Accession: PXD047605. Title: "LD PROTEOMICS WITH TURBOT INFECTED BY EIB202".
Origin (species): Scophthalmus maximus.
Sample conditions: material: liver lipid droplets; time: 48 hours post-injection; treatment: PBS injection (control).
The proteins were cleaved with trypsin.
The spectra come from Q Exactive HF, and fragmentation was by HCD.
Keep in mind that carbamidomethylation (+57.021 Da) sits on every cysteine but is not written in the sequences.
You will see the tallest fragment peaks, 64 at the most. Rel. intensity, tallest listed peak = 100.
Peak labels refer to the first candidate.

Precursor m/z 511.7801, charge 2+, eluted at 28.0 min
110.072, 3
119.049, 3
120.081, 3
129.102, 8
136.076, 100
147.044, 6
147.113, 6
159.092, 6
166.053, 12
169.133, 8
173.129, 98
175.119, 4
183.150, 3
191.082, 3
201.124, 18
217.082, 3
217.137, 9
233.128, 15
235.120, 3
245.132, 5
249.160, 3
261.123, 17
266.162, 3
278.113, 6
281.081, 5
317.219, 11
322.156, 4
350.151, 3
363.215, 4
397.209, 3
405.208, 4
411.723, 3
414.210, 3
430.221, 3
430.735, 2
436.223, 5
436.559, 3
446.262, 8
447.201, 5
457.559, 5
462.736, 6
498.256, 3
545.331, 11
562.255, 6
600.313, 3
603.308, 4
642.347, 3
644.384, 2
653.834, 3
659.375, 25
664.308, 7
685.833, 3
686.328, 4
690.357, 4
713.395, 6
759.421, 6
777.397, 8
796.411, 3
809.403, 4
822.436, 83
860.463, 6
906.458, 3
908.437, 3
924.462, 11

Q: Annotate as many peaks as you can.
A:
147.113  y1
317.219  y3
446.262  y4
545.331  y5
659.375  y6
822.436  y7
411.723  y7(2+)
201.124  b2
129.102  y1-18
642.347  y6-17
173.129  a2
278.113  int. YN
136.076  immonium Y

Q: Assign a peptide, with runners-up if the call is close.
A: SLYNVEGLK
Conf.: 0.99

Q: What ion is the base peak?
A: The ion immonium Y gives the peak at m/z 136.076; it corresponds to the immonium ion of tyrosine.

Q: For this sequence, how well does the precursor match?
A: Calculated m/z: 511.7795; error: +1.2 ppm.